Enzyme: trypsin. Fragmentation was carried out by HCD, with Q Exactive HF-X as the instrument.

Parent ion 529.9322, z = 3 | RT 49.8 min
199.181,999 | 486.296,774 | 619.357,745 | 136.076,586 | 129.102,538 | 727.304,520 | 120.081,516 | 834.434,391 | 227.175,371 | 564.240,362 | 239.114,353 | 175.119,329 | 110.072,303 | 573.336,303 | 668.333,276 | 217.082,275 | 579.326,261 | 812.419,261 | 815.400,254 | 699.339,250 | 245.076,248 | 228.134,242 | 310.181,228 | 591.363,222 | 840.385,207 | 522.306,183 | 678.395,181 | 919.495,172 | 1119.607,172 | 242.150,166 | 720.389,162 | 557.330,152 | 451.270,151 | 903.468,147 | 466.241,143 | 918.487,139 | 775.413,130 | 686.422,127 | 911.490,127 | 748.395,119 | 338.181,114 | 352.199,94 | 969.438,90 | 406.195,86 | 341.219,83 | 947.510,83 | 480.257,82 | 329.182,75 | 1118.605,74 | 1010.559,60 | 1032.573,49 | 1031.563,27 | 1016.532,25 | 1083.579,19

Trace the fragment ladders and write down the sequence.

The precursor ion (m/z 529.9322, charge 3+) has a neutral mass of 1586.775 Da.

From a start of water plus a proton (19.018), the y ions read from the C-terminal end:
y1 175.119: +156.101 = R
y2 338.181: +163.062 = Y
y3 451.270: +113.089 = L/I
y4 522.306: +71.036 = A
y5 619.357: +97.051 = P
y6 748.395: +129.038 = E
Mass difference, last y ion to MH+: 839.39 = a gap that this step does not resolve

Reading the b ions from the N-terminus, with a proton (1.007) as the start:
b? 564.240: +563.233 = a gap that this step does not resolve
b? 727.304: +163.064 = Y
b? 840.385: +113.081 = L/I
b? 969.438: +129.053 = E

These singly charged ions give only part of the sequence: (563.233 Da)YLEPALYR. Mass does not tell L from I, so L stands for either.

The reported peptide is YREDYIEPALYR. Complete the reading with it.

563.233: YRED, 563.234 by calculation
Whole peptide: calculated 1586.773 Da, measured 1586.775.

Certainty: secure
What each peak is: 136.076: imm(Y), 175.119: y1, 310.181: y5²⁺, 338.181: y2, 406.195: int. YIE, 451.270: y3, 522.306: y4, 564.240: b4, 619.357: y5, 727.304: b5, 748.395: y6, 840.385: b6, 969.438: b7
Likely also present: LLNYAPLEK (2+, m/z 530.81): 227.175: b2, 341.219: b3, 557.330: y5, 720.389: y6, 834.434: y7